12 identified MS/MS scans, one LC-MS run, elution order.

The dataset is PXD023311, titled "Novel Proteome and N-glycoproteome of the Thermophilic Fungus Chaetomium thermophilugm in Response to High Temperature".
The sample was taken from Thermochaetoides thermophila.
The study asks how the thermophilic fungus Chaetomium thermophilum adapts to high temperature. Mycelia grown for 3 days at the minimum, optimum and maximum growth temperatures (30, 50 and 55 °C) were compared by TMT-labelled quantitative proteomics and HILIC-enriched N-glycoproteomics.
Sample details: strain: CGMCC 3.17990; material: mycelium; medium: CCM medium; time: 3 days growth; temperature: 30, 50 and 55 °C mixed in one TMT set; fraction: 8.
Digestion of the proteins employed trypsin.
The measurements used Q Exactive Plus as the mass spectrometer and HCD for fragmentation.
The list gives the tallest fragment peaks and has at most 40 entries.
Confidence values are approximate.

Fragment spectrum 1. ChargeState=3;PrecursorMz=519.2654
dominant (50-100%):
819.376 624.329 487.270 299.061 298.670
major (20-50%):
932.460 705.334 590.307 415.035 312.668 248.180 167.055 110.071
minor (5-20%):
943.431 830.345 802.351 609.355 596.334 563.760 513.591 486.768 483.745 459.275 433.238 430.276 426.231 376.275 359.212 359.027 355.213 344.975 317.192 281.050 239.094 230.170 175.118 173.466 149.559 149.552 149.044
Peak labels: 175.12 = y1, 317.19 = y3, 430.28 = y4, 590.31 = y5, 705.33 = y6, 819.38 = y7, 932.46 = y8, 359.21 = b1, 487.27 = b2, 624.33 = b3, 312.67 = b3 2+, 426.23 = b5 2+, 483.75 = b6 2+, 563.76 = b7 2+, 802.35 = y7-NH3, 459.28 = a2, 596.33 = a3, 513.59 = precursor-NH3 3+, 110.07 = H immonium, 230.17 = whole tag
Match: (+229.16)-EQHINDC(+57.02)IAAR - 99%
Formula: C61[13C]4H107N20[15N]O21S | Bond coverage: 9 of 10 | Protein match: RING-type E3 ubiquitin transferase (CTHT_0057820, G0SCN1) | Position in protein: 481-491 | Stretches of unproven order: none

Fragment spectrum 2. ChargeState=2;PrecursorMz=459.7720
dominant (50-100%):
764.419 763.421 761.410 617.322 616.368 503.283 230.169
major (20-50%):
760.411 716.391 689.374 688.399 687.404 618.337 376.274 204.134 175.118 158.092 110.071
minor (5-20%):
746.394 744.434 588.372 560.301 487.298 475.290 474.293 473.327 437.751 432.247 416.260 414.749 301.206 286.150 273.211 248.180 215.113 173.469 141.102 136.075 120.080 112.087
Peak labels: 175.12 = y1, 416.26 = y4, 487.30 = y5, 618.34 = y6, 301.21 = b1, 432.25 = b2, 503.28 = b3, 616.37 = b4, 687.40 = b5, 158.09 = y1-NH3, 215.11 = y2-NH3, 286.15 = y3-NH3, 273.21 = a1, 475.29 = a3, 588.37 = a4, 112.09 = R-NH3 immonium, 230.17 = whole tag
Match: (+229.16)-AMALAGR - 99%
Formula: C36[13C]4H72N11[15N]O10S | Bond coverage: 6 of 6 | Protein match: UDP-N-acetylglucosamine transporter-like protein (CTHT_0003210, G0RZJ8) | Position in protein: 67-73 | Stretches of unproven order: none

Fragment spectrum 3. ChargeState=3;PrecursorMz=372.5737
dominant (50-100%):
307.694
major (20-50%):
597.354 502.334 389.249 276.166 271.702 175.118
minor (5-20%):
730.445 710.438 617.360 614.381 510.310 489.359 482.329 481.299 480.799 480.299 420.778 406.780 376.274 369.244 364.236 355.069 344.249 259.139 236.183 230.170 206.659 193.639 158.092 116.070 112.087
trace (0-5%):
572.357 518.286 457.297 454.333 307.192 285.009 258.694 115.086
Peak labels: 175.12 = y1, 276.17 = y2, 389.25 = y3, 502.33 = y4, 617.36 = y5, 730.45 = y6, 193.64 = b1 2+, 614.38 = b3, 307.69 = b3 2+, 364.24 = b4 2+, 420.78 = b5 2+, 158.09 = y1-NH3, 259.14 = y2-NH3, 482.33 = b2-NH3, 597.35 = b3-NH3, 710.44 = b4-NH3, 112.09 = R-NH3 immonium, 230.17 = whole tag
Match: (+229.16)-RIDIITR - 99%
Formula: C46[13C]4H91N14[15N]O13 | Bond coverage: 6 of 6 | Protein match: 60S ribosomal protein L32-like protein (CTHT_0027000, G0S6V4) | Position in protein: 106-112 | Stretches of unproven order: none

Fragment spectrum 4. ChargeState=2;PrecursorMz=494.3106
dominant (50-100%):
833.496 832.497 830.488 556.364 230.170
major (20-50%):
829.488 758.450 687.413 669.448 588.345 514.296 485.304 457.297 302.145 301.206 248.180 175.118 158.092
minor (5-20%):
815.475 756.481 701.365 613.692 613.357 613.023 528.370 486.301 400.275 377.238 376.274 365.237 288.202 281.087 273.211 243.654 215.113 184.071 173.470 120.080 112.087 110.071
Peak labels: 175.12 = y1, 588.35 = y6, 687.41 = y7, 301.21 = b1, 400.28 = b2, 457.30 = b3, 556.36 = b4, 669.45 = b5, 756.48 = b6, 158.09 = y1-NH3, 215.11 = y2-NH3, 302.15 = y3-NH3, 514.30 = y5-NH3, 273.21 = a1, 528.37 = a4, 485.30 = precursor-H2O 2+, 112.09 = R-NH3 immonium, 230.17 = whole tag
Match: (+229.16)-AVGVLSGR - 99%
Formula: C40[13C]4H79N12[15N]O12 | Bond coverage: 7 of 7 | Protein match: Exocyst complex protein EXO70 (CTHT_0034090, G0S641) | Position in protein: 2-9 | Stretches of unproven order: none

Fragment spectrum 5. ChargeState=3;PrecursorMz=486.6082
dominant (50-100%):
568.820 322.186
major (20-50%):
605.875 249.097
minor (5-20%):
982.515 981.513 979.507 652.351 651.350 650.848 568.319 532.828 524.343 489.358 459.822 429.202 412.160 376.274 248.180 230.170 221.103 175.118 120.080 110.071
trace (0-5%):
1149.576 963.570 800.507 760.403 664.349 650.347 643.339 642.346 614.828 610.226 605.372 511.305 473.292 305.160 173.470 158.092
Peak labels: 175.12 = y1, 322.19 = y2, 664.35 = b4, 511.31 = b5 2+, 568.82 = b6 2+, 158.09 = y1-NH3, 305.16 = y2-NH3, 120.08 = F immonium, 230.17 = whole tag
Match: (+229.16)-FGTEK(+229.16)DFR - 98%
Formula: C61[13C]8H106N14[15N]2O18 | Bond coverage: 4 of 7 | Protein match: alpha-amylase (CTHT_0020660, G0S3D9) | Position in protein: 114-121 | Stretches of unproven order: F1-E4

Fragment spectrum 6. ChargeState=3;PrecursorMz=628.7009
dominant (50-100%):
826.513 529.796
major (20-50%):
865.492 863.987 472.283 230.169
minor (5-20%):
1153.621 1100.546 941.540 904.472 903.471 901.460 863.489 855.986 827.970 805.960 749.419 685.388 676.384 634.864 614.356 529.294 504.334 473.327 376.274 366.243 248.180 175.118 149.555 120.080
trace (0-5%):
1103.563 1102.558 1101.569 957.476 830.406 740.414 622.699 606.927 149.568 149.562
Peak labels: 175.12 = y1, 826.51 = y7, 941.54 = y8, 1153.62 = y10, 366.24 = b3 2+, 472.28 = b5 2+, 529.80 = b6 2+, 634.86 = b8 2+, 685.39 = b9 2+, 749.42 = b10 2+, 805.96 = b11 2+, 676.38 = b9-H2O 2+, 740.41 = b10-H2O 2+, 622.70 = precursor-H2O 3+, 230.17 = whole tag
Match: (+229.16)-GSK(+229.16)PDDPLTQIVR - 99%
Formula: C77[13C]8H144N20[15N]2O25 | Bond coverage: 8 of 12 | Protein match: Nucleoporin NSP1 (NSP1, G0SBQ3) | Position in protein: 609-621 | Stretches of unproven order: G1-K3, P4-D5, P7-L8

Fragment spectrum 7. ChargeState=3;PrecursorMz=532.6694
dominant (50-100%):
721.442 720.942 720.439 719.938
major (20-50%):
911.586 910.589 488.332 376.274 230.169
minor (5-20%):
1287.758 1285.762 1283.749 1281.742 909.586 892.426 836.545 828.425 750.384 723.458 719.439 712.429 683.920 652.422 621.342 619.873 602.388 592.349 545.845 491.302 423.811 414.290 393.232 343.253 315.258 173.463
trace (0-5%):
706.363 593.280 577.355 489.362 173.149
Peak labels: 376.27 = y1, 423.81 = y3 2+, 488.33 = y4 2+, 545.85 = y5 2+, 602.39 = y6 2+, 393.23 = b1, 621.34 = b3, 750.38 = b4, 230.17 = whole tag
Match: (+229.16)-YLDELK(+229.16)K(+229.16) - 90%
Formula: C66[13C]12H129N12[15N]3O19 | Bond coverage: 5 of 6 | Protein match: Ribosome recycling factor domain-containing protein (CTHT_0057350, G0SCI5) | Position in protein: 119-125 | Stretches of unproven order: L5-K6
Probably co-isolated: (+229.16)-M(+15.99)ESLEGLTDK(+229.16) [z=3] - 491.30 = y2, 592.35 = y3, 593.28 = b3, 706.36 = b4, 892.43 = b6

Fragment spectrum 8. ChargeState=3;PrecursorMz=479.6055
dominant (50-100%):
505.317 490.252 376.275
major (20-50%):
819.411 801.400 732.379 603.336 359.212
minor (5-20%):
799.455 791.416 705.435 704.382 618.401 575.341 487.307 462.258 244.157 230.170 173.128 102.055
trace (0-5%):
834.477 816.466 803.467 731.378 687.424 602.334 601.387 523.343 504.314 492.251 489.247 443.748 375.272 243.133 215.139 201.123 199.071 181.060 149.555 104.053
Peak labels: 376.28 = y1, 505.32 = y2, 618.40 = y3, 705.44 = y4, 834.48 = y5, 359.21 = b1, 490.25 = b2, 603.34 = b3, 732.38 = b4, 819.41 = b5, 487.31 = y2-H2O, 244.16 = y2-H2O 2+, 687.42 = y4-H2O, 816.47 = y5-H2O, 801.40 = b5-H2O, 462.26 = a2, 575.34 = a3, 704.38 = a4, 791.42 = a5, 173.13 = int(SL-CO), 201.12 = int(SL), 215.14 = int(IE-CO), 243.13 = int(IE), 102.06 = E immonium, 104.05 = M immonium, 230.17 = whole tag
Match: (+229.16)-EMIESLEK(+229.16) - 99%
Formula: C57[13C]8H111N11[15N]2O20S | Bond coverage: 7 of 7 | Protein match: Uncharacterized protein (CTHT_0061270, G0SF96) | Position in protein: 50-57 | Stretches of unproven order: none

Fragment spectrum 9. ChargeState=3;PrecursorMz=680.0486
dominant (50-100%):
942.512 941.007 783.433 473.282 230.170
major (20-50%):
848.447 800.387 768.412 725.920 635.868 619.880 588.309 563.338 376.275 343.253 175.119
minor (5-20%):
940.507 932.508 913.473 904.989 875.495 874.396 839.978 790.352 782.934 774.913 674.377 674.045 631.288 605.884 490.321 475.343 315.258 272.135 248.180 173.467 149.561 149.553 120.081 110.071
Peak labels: 175.12 = y1, 473.28 = y4, 588.31 = y5, 800.39 = y7, 913.47 = y8, 635.87 = y9 2+, 774.91 = y11 2+, 848.45 = y12 2+, 343.25 = b1, 490.32 = b2, 768.41 = b4, 563.34 = b5 2+, 619.88 = b6 2+, 725.92 = b8 2+, 783.43 = b9 2+, 839.98 = b10 2+, 875.50 = b11 2+, 932.51 = b12 2+, 272.14 = y2-NH3, 315.26 = a1, 674.05 = precursor-H2O 3+, 674.38 = precursor-NH3 3+, 120.08 = F immonium, 230.17 = whole tag
Match: (+229.16)-LFYDK(+229.16)LPDDIANR - 99%
Formula: C88[13C]8H150N20[15N]2O26 | Bond coverage: 10 of 12 | Protein match: uracil phosphoribosyltransferase (CTHT_0028000, G0S7F9) | Position in protein: 143-155 | Stretches of unproven order: Y3-D4, P7-D8

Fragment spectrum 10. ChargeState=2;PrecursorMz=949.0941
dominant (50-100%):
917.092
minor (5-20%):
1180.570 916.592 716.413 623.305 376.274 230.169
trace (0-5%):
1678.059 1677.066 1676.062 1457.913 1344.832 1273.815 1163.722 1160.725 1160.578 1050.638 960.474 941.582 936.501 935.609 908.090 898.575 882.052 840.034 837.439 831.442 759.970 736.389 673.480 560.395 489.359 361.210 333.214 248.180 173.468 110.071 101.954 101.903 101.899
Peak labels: 376.27 = y1, 489.36 = y2, 560.40 = y3, 673.48 = y4, 935.61 = y6, 1050.64 = y7, 1163.72 = y8, 898.58 = b4-CH4SO, 1344.83 = b8-CH4SO, 1457.91 = b9-CH4SO, 917.09 = precursor-CH4SO 2+, 230.17 = whole tag
Match: (+229.16)-M(+15.99)K(+229.16)LDYVLALK(+229.16) - 90%
Formula: C80[13C]12H156N15[15N]3O21S | Bond coverage: 7 of 9 | Protein match: 40S ribosomal protein s9-like protein (CTHT_0011770, G0S0Z4) | Position in protein: 89-98 | Stretches of unproven order: M1-K2, Y5-V6
Probably co-isolated: (+229.16)-MFDITVEDPNEK(+229.16) [z=2] - 623.31 = b3, 716.41 = y4, 736.39 = b4, 831.44 = y5, 837.44 = b5, 936.50 = b6, 1180.57 = b8

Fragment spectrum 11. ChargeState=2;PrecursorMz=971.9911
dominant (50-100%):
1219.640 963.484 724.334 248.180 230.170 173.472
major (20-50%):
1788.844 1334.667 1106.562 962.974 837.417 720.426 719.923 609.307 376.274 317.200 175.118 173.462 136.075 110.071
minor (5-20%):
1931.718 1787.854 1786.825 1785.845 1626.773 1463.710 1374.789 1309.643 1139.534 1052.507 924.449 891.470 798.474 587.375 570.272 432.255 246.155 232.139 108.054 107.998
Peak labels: 175.12 = y1, 232.14 = y2, 432.26 = y4, 891.47 = y9, 1106.56 = y11, 1219.64 = y12, 1334.67 = y13, 1463.71 = y14, 1626.77 = y15, 317.20 = b1, 609.31 = b3, 724.33 = b4, 837.42 = b5, 924.45 = b6, 1052.51 = b7, 1139.53 = b8, 1309.64 = b10, 962.97 = precursor-H2O 2+, 136.08 = Y immonium, 230.17 = whole tag, 963.48 = precursor-H2O 2+ M+1
Match: (+229.16)-SYEDLSQSVAAMSLGR - 99%
Formula: C79[13C]4H136N21[15N]O29S | Bond coverage: 12 of 15 | Protein match: RNA binding protein (CTHT_0023360, G0S4S5) | Position in protein: 412-427 | Stretches of unproven order: V9-A10, A11-M12, S13-L14

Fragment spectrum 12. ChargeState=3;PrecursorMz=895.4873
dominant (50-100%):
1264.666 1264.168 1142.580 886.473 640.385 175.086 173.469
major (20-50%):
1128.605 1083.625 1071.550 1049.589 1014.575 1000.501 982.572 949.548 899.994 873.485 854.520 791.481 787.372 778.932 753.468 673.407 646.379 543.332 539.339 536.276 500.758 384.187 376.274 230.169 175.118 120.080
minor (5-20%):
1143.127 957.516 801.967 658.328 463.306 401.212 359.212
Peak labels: 175.12 = y1, 401.21 = y3, 658.33 = y5, 787.37 = y6, 778.93 = y11 2+, 899.99 = y13 2+, 957.52 = y14 2+, 1071.55 = y16 2+, 359.21 = b1, 543.33 = b3, 886.47 = b6, 1128.61 = b8, 949.55 = b13 2+, 1049.59 = b15 2+, 384.19 = y3-NH3, 230.17 = whole tag
Match: (+229.16)-EALLDDLELLAK(+229.16)DEAWPER - 99%
Formula: C115[13C]8H196N26[15N]2O38 | Bond coverage: 10 of 18 | Protein match: leucine--tRNA ligase (CTHT_0067600, G0SGU5) | Position in protein: 241-259 | Stretches of unproven order: A2-L3, L4-D5, L7-E8, L9-D13, P17-E18